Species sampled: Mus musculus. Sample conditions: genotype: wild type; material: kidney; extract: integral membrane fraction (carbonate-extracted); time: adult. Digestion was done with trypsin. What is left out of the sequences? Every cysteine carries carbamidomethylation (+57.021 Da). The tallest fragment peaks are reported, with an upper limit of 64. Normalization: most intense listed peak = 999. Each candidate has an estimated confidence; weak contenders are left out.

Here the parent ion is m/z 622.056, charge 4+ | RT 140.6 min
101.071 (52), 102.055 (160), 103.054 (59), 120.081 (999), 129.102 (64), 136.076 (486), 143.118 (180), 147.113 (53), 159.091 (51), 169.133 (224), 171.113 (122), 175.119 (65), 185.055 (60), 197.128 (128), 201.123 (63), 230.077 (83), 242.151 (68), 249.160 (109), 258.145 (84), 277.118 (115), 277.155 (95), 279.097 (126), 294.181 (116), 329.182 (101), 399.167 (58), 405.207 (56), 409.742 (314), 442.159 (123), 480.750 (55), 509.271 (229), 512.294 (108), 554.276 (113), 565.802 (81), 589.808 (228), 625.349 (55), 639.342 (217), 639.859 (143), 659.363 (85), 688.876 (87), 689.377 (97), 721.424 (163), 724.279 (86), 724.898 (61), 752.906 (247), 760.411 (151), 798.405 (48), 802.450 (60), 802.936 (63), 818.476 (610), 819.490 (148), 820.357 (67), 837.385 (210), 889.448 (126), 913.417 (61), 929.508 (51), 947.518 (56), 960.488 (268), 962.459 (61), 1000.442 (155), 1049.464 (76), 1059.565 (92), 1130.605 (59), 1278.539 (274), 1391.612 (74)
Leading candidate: DNSAAHQIYYDLFEPVLSQFK
Certainty: confident, 99%
Share of listed intensity explained: 59%
Bonds covered: 11 of 20
Source protein: Protein FAM151A (Fam151a, Q8QZW3)
Protein positions: 294-314
Organism: Mus musculus
Neutral mass: 2484.195 Da
Annotated peaks:
  147.113 y1
  294.181 y2
  509.271 y4
  721.424 y6
  818.476 y7
  409.742 y7 2+
  947.518 y8
  230.077 b2
  837.385 b8
  1000.442 b9
  1278.539 b11
  1391.612 b12
  129.102 y1-H2O
  277.155 y2-NH3
  929.508 y8-H2O
  442.159 b5-NH3
  820.357 b8-NH3
  169.133 internal-PV-CO
  197.128 internal-PV
  201.123 internal-LS
  242.151 internal-QI
  277.118 internal-FE
  279.097 internal-YD
  329.182 internal-LSQ
  101.071 imm. Q
  102.055 imm. E
  120.081 imm. F
  136.076 imm. Y
Likely also present: IYLAAHFPHQVVAGVLSGIAVAETFSHIR (5+), giving y1 175.119, y4 512.294, y5 659.363, y6 760.411, y7 889.448, y8 960.488